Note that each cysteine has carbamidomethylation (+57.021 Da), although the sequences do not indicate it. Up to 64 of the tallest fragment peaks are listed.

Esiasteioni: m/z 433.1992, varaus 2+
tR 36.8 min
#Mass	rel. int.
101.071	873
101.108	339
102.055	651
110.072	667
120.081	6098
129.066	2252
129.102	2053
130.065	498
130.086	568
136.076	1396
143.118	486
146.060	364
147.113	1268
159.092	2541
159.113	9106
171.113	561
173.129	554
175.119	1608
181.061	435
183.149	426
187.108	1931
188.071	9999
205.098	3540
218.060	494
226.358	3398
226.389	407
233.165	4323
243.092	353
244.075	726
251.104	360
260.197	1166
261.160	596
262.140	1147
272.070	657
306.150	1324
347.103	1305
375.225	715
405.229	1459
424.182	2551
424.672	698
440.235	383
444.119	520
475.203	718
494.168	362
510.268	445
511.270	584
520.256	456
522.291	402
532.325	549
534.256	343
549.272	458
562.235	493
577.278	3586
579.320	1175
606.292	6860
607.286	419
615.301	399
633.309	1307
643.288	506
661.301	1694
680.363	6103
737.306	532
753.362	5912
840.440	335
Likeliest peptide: KDTCGVW
Conf.: 90%
Mods: only the fixed ones | Precursor mass error: +4.5 ppm | Intensity explained: 9% | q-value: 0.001
Fragment matches: a1 = 101.11, immonium W = 159.09, y1 = 205.10, b5 = 562.24, b6-H2O = 643.29, b6 = 661.30, y6 = 737.31

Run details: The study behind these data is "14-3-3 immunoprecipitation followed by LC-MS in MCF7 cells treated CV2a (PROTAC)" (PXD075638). Origin (species): Homo sapiens. The sample: strain: MCF7; material: cells; extract: pan-14-3-3 immunoprecipitation. The digesting enzyme was trypsin. Run on Orbitrap Exploris 480, fragmented with HCD.